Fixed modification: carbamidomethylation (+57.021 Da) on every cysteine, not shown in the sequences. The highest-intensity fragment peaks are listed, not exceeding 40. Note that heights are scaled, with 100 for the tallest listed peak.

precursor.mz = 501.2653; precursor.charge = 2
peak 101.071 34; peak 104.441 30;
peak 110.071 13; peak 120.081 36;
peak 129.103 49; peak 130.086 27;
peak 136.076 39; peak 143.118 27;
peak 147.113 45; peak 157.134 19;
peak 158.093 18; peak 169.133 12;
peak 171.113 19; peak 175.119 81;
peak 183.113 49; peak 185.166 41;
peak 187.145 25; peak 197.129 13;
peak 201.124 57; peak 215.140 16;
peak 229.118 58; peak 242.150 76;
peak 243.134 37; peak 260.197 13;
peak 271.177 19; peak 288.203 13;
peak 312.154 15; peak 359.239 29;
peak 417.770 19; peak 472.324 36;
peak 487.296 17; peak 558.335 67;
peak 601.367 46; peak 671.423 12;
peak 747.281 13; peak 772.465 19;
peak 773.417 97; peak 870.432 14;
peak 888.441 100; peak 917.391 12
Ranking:
- IDGDELALR	99%
Modifications: none; Formula: C42H72N12O16; Mass error: -2.9 ppm; Cleavages seen: 7 of 8; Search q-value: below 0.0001; Protein match: Porphobilinogen deaminase (hemC, Q7WKM1); Protein positions: 253-261; Species: Bordetella bronchiseptica; Measured neutral mass: 1000.516 Da; Stretches of unproven order: G3-D4
Interpreted peaks:
peak 101.071 34 (unknown); peak 104.441 30 (unknown);
peak 110.071 13 (unknown); peak 120.081 36 (unknown);
peak 129.103 49 (unknown); peak 130.086 27 (unknown);
peak 136.076 39 (unknown); peak 143.118 27 (unknown);
peak 147.113 45 (unknown); peak 157.134 19 (unknown);
peak 158.093 18 (y1-NH3); peak 169.133 12 (unknown);
peak 171.113 19 (unknown); peak 175.119 81 (y1);
peak 183.113 49 (unknown); peak 185.166 41 (unknown);
peak 187.145 25 (unknown); peak 197.129 13 (unknown);
peak 201.124 57 (a2); peak 215.140 16 (internal EL-CO);
peak 229.118 58 (b2); peak 242.150 76 (unknown);
peak 243.134 37 (internal EL); peak 260.197 13 (unknown);
peak 271.177 19 (y2-NH3); peak 288.203 13 (y2);
peak 312.154 15 (unknown); peak 359.239 29 (y3);
peak 417.770 19 (unknown); peak 472.324 36 (y4);
peak 487.296 17 (unknown); peak 558.335 67 (unknown);
peak 601.367 46 (y5); peak 671.423 12 (unknown);
peak 747.281 13 (unknown); peak 772.465 19 (unknown);
peak 773.417 97 (y7); peak 870.432 14 (y8-H2O);
peak 888.441 100 (y8); peak 917.391 12 (unknown)

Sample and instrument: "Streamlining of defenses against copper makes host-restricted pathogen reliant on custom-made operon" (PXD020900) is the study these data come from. Sample species: Bordetella bronchiseptica. Sample conditions: material: cells; medium: Stainer-Scholte medium. Proteolysis: trypsin. Measurements were performed with Q Exactive as the instrument.